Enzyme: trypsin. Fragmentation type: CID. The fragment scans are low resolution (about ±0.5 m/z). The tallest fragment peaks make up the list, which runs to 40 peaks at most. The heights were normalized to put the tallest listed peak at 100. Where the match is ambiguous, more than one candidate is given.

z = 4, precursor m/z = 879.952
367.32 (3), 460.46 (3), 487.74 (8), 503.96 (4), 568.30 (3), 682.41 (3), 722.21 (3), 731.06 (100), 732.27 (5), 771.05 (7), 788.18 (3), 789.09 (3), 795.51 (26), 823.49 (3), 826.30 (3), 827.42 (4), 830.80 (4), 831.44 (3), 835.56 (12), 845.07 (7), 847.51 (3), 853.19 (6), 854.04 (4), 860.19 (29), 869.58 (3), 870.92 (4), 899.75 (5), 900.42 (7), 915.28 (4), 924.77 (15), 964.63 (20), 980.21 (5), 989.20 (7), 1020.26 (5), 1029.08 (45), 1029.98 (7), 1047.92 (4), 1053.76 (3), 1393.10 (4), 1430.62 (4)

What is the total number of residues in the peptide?
Residues: 26.

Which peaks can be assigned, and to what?
mz,ion
367.32,y2++ +K[+229.1629]K[+229.1629]
460.46,y4++ +SV
682.41,y8++
731.06,y9++ +P
795.51,y10++ +E
860.19,y11++ +E
924.77,y12++ +E
989.20,y13++ +E
1053.76,y14++ +E
771.05,b13++
964.63,b16++ +EEE
1029.08,b17++ +E
835.56,b14++ or b7-NH3

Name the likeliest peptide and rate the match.
LLQIIDRDGEEEEEEEEPLDESSVK[+229.1629]K[+229.1629] (secure)

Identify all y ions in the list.
y2, y4, y8, y9, y10, y11, y12, y13 and y14.

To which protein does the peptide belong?
Beta-catenin-like protein 1 (Ctnnbl1, Q9CWL8), residues 59 to 84.

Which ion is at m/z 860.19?
You are looking at y11++ at m/z 860.19, which corresponds to the last 11 residues (EEPLDESSVKK), charge 2+.

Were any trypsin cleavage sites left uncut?
2 found, after R7 and K25.